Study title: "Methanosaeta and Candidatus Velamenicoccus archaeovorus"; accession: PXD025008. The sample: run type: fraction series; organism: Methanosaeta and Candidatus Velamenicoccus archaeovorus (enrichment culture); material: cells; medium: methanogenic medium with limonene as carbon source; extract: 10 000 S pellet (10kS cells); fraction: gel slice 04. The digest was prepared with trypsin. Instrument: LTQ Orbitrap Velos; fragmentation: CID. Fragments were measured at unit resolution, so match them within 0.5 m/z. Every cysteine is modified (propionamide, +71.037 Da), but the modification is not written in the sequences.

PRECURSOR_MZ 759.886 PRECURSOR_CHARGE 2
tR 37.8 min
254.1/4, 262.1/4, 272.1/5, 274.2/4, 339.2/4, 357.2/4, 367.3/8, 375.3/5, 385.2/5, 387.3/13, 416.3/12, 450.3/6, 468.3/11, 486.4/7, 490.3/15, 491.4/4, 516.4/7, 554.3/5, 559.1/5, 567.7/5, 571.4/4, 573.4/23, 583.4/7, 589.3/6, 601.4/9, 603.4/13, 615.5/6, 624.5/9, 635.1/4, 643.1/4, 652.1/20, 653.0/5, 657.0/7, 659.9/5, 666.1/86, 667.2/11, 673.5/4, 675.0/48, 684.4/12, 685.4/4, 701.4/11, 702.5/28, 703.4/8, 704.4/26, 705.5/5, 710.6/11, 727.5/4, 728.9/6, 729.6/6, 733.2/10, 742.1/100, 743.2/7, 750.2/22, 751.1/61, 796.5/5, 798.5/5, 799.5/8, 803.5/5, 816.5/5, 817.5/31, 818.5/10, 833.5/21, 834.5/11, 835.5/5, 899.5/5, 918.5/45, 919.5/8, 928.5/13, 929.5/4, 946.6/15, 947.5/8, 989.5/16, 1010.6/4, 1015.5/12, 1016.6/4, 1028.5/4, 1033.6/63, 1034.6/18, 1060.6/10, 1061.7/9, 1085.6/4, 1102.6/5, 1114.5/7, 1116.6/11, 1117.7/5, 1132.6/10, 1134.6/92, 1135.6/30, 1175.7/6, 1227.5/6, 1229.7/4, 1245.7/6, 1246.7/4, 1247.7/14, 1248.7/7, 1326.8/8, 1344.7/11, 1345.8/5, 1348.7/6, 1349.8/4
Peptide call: VATLTDTDEGEIVR
Chance of being right: 99%
Calculated monoisotopic mass: 1517.7573 Da; Backbone bonds with an ion: 12 of 13; Order not fixed by the main ion series: D8-E9
Peak labels: {"b3-H2O": 254.1, "y2": 274.2, "a4": 357.2, "b4-H2O": 367.3, "y3": 387.3, "b5-H2O": 468.3, "b5": 486.4, "y4": 516.4, "y5": 573.4, "b6-H2O": 583.4, "b6": 601.4, "y11²⁺": 624.5, "y12-H2O²⁺": 666.1, "y12²⁺": 675.0, "b7-H2O": 684.4, "y13-H2O²⁺": 701.4, "y6 or b7": 702.5, "y13²⁺": 710.6, "parent-H2O²⁺": 751.1, "y7": 817.5, "y7+i": 818.5, "y8": 918.5, "y8+i": 919.5, "b9-H2O": 928.5, "b9-H2O+i": 929.5, "b9": 946.6, "b9+i": 947.5, "y9-H2O": 1015.5, "y9": 1033.6, "y9+i": 1034.6, "b11-H2O": 1114.5, "y10-H2O": 1116.6, "y10-H2O+i": 1117.7, "b11": 1132.6, "y10": 1134.6, "y10+i": 1135.6, "y11-H2O": 1229.7, "b12": 1245.7, "b12+i": 1246.7, "y11": 1247.7, "y11+i": 1248.7, "b13-H2O": 1326.8, "b13": 1344.7, "b13+i": 1345.8, "y12": 1348.7, "y12+i": 1349.8}